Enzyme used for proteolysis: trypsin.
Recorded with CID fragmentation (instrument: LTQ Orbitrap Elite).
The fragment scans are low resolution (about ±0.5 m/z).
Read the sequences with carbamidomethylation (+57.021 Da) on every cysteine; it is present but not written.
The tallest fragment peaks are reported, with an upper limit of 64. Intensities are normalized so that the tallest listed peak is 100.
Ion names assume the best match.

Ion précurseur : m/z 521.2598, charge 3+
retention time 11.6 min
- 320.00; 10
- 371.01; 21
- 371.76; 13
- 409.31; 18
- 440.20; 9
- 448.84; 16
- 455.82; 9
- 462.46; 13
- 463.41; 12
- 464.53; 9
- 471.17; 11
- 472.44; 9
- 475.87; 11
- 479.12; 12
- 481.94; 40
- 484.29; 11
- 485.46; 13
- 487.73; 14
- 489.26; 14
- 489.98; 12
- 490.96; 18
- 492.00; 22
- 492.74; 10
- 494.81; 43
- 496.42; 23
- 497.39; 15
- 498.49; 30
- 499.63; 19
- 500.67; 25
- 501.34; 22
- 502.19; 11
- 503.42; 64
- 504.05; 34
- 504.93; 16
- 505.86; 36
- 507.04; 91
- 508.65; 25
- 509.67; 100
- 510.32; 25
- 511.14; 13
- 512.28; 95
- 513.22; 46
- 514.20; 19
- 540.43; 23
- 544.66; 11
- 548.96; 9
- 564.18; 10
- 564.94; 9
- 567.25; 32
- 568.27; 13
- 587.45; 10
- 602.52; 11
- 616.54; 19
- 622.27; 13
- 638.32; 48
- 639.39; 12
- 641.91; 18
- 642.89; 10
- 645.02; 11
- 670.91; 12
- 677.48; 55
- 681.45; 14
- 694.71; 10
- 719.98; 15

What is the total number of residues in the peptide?
15 amino acid residues.

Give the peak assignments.
409.31 y3 +PHR | 496.42 y4 +S | 567.25 y5 +A | 638.32 y6 +A | 641.91 y12++ | 677.48 y13++ +A | 564.18 b6 | 498.49 b10++ | 568.27 y5 isotope | 639.39 y6 isotope

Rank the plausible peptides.
AHAGQVTCVAASPHR
Match confidence: 99%

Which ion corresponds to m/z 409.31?
For m/z 409.31, the assignment is y3: the last 3 residues (PHR), charge 1+.

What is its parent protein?
Methylosome protein WDR77 (Wdr77, Q4QR85), residues 165 to 179.